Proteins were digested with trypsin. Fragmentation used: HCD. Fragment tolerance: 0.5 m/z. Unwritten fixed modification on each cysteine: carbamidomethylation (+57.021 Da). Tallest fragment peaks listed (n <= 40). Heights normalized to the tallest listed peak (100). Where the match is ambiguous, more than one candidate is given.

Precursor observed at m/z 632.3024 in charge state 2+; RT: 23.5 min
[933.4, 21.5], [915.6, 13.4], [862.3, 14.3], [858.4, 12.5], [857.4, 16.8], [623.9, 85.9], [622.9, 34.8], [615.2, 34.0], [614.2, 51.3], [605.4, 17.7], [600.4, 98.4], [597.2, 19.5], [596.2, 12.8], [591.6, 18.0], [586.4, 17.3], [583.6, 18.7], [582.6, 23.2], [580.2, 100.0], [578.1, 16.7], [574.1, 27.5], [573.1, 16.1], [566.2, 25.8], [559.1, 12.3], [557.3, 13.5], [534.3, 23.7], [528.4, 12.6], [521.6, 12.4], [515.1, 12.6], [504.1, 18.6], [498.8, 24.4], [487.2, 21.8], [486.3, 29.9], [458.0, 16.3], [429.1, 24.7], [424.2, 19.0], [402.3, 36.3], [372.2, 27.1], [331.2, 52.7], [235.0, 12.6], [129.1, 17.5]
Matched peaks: 331.2 is y3, 402.3 is y4, 622.9 is parent-18^2, 933.4 is b9, 129.1 is y1-18, 862.3 is b8, 915.6 is y9, 235.0 is b2, 559.1 is y11^2 or b11^2
Proposed sequence: M[+15.9949]SNGNDKVAPSK (confidence 0.99)
PTMs: oxidation on M1 | Formula: C50H86N16O20S | Calculated monoisotopic mass: 1262.5925 Da | Precursor mass error: -1.8 ppm | Intensity explained: 20% | Backbone bonds with an ion: 4 of 11